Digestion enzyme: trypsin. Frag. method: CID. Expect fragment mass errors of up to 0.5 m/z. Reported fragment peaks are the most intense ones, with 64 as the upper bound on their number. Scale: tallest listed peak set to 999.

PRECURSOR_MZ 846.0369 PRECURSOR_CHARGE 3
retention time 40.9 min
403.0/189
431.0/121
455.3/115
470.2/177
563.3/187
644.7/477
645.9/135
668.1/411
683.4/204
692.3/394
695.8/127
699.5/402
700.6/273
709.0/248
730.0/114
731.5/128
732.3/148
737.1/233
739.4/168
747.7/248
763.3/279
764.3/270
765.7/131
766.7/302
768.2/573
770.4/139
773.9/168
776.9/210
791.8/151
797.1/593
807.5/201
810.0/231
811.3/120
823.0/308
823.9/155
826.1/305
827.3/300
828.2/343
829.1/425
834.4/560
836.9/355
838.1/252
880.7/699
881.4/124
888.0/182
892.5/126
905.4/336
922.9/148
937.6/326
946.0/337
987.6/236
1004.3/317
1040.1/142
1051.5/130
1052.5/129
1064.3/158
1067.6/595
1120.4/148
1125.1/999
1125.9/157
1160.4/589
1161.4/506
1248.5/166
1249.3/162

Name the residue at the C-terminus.
Lysine [K].

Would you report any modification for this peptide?
No, none to report.

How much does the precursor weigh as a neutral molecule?
Take the m/z, subtract 1.00728, multiply what remains by 3, and you get 2535.089 Da.

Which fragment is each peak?
m/z 563.3: y5
m/z 692.3: y6 +E
m/z 763.3: y7 +A
m/z 834.4: y8 +A
m/z 905.4: y9 +A
m/z 644.7: y13 2+
m/z 766.7: y15 2+ +DK
m/z 823.0: y16 2+ +L
m/z 880.7: y17 2+ +D
m/z 946.0: y18 2+ +M
m/z 1067.6: y21 2+ +GDA
m/z 1125.1: y22 2+ +D
m/z 1160.4: y23 2+ +A
m/z 403.0: b4
m/z 1248.5: b12
m/z 922.9: b19 2+
m/z 987.6: b20 2+ +E
m/z 807.5: b16-H2O 2+
m/z 709.0: b14 2+ or y14 2+
m/z 1120.4: b11 or y11
m/z 1249.3: b12 isotope

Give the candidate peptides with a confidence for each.
SEADGDAMDLDKPANTAAAEEGTEK (prob. 99%)

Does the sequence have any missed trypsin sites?
It has none.

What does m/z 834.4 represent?
mz=834.4; ion=y8; description=the last 8 residues (AAEEGTEK), charge 1+

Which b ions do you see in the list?
b4, b12, b19 and b20.

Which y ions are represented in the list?
y5, y6, y7, y8, y9, y13, y15, y16, y17, y18, y21, y22 and y23.